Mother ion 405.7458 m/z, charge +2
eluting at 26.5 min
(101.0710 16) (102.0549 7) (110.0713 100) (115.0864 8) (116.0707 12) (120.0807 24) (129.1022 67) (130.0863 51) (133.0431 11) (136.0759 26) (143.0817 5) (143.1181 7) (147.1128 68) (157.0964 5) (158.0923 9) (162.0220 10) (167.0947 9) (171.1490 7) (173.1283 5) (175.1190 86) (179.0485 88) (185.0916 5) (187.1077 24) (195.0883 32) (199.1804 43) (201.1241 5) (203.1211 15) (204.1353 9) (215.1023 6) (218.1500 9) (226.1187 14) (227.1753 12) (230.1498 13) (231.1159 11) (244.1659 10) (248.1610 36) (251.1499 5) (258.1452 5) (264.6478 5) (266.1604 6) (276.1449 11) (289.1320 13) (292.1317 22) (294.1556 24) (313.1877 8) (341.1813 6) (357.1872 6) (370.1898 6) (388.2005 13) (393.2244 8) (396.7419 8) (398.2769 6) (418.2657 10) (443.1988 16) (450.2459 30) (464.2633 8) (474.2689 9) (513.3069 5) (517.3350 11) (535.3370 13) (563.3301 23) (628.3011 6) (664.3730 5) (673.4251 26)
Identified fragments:
110.0713  immonium H
147.1128  y1+
129.1022  y1-H2O+
130.0863  y1-NH3+
248.1610  y2+
450.2459  b4+
673.4251  y6+
563.3301  b5+
101.0710  immonium Q
535.3370  a5+
230.1498  y2-H2O+
313.1877  internal LAQ
396.7419  parent-H2O++
664.3730  b6+
251.1499  b2+
Suggested sequence: HLAQLTK
Match confidence: probable, 95%
Other possibilities: nothing close
Mods: none
Elemental formula: C36H63N11O10
Mass error: +1.4 ppm
Explained intensity: 40%
Bonds covered: 5 of 6
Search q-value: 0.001
Precursor neutral mass: 809.477 Da
Order taken from the database: A3-Q4

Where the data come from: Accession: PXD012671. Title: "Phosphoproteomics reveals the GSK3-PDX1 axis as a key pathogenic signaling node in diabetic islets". Species in the dataset: Homo sapiens and Mus musculus. Conditions of this sample: material: pancreatic islets. Proteolytic enzyme: trypsin. Fragmentation: HCD; instrument: Q Exactive.